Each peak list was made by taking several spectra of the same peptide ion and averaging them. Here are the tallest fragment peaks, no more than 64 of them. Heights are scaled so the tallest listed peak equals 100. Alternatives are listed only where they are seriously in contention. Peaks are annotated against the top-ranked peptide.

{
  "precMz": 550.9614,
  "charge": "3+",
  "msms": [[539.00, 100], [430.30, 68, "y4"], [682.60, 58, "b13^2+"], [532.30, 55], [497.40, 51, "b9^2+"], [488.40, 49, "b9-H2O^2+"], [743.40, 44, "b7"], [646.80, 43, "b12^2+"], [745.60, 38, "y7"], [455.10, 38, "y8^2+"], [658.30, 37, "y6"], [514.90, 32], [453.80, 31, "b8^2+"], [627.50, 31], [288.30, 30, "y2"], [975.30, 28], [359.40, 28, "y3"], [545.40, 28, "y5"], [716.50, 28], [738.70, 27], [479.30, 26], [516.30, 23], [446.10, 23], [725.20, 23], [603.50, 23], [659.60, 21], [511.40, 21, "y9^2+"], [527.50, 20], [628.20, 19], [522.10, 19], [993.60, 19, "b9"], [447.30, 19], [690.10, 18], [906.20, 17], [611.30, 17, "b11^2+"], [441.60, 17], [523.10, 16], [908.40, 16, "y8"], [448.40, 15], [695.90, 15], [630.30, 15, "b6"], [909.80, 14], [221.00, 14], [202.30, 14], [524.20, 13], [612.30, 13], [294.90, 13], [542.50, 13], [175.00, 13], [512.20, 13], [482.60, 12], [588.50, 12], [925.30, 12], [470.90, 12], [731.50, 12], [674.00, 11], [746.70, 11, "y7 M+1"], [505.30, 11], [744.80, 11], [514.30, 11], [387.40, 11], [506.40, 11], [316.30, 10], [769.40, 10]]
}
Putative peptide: QELSTALYSLDAALR
ID confidence: 99%
Modified residues: none | Elemental formula: C72H119N19O25 | Theoretical neutral mass: 1649.8625 Da | Backbone bonds with an ion: 8 of 14 | Taxon: Schizosaccharomyces pombe

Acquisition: Organism: Schizosaccharomyces pombe. Dissociation method: CID. Fragment masses are of low resolution, good to about 0.5 m/z.